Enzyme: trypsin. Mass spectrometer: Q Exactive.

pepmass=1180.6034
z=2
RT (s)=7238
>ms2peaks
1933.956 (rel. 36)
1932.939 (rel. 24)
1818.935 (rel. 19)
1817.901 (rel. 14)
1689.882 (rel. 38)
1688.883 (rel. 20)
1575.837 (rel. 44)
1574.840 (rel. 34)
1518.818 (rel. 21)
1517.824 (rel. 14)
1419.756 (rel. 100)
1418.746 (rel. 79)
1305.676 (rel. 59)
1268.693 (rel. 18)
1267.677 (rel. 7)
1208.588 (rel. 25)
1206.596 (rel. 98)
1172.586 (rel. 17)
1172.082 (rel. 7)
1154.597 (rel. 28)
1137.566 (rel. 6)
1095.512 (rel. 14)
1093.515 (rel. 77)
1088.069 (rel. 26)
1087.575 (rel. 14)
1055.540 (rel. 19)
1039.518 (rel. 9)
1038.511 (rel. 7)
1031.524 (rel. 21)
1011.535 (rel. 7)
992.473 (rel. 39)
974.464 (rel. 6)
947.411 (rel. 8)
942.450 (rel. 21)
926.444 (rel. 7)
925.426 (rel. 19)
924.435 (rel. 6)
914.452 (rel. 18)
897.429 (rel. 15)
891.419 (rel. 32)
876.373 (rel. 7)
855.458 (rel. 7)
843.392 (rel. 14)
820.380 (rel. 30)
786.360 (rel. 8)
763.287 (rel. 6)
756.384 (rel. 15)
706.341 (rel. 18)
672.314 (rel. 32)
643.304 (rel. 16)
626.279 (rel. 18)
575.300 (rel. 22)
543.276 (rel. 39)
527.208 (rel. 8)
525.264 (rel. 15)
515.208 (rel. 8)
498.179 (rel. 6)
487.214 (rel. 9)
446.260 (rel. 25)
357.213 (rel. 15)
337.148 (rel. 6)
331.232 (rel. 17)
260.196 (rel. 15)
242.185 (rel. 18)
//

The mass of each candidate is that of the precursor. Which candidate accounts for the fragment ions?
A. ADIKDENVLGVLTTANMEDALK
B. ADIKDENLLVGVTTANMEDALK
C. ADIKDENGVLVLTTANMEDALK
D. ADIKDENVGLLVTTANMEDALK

ADIKDENGVLVLTTANMEDALK, candidate C.

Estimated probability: 0.99
Annotation:
ion	m/z
y2-H2O	242.185
y2	260.196
y3	331.232
internal DIK	357.213
y4	446.260
internal KDEN	487.214
b5-H2O	525.264
b5	543.276
y5	575.300
b6	672.314
y6	706.341
b7	786.360
y7	820.380
b8	843.392
y8	891.419
a9	914.452
b9-H2O	924.435
b9-NH3	925.426
b9	942.450
y9-H2O	974.464
y9	992.473
b10-NH3	1038.511
b10-NH3 M+1	1039.518
b10	1055.540
y20^2	1087.575
y20^2 M+1	1088.069
y10	1093.515
b11-NH3	1137.566
b11	1154.597
parent-NH3^2	1172.082
parent-NH3^2 M+1	1172.586
y11	1206.596
b12	1267.677
y12	1305.676
y13	1418.746
y13 M+1	1419.756
y14	1517.824
y14 M+1	1518.818
y15	1574.840
y15 M+1	1575.837
y16	1688.883
y16 M+1	1689.882
y17	1817.901
y18	1932.939
y18 M+1	1933.956